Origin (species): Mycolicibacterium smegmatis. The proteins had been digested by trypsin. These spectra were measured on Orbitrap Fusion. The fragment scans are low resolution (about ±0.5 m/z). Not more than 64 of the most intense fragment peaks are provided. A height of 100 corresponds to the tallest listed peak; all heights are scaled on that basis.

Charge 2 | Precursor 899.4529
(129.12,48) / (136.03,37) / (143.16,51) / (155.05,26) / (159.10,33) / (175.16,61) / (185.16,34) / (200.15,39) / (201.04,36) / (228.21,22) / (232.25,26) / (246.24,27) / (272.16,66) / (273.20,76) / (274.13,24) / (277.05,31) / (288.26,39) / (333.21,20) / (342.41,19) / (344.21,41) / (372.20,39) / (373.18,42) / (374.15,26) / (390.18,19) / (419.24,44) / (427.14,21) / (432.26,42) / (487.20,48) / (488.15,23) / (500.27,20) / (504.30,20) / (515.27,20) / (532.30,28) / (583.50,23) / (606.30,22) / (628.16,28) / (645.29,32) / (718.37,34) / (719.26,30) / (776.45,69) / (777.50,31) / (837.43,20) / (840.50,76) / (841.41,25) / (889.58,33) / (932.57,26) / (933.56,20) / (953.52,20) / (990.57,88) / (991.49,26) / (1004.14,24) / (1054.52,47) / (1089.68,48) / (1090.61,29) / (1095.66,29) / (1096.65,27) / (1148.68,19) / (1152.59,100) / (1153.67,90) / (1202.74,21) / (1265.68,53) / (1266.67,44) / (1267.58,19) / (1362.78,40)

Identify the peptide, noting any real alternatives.
TGNVC(cam)LVTLGLNM(ox)FSR (99%)

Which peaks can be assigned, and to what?
y1+ (175.16); y7+ (840.50); y8+ (953.52); y9+ (1054.52); y10+ (1153.67); b2+ (159.10); b3+ (273.20); b4+ (372.20); b5+ (532.30); b6+ (645.29); b5-NH3+ (515.27); a4+ (344.21); a5+ (504.30); y7+ M+1 (841.41)

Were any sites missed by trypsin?
Missed sites: 0.

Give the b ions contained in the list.
b2, b3, b4, b5 and b6.

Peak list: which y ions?
y1, y7, y8, y9 and y10.

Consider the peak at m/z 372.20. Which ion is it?
The peak at m/z 372.20 is the ion b4+, which here means the first 4 residues (TGNV), charge 1+.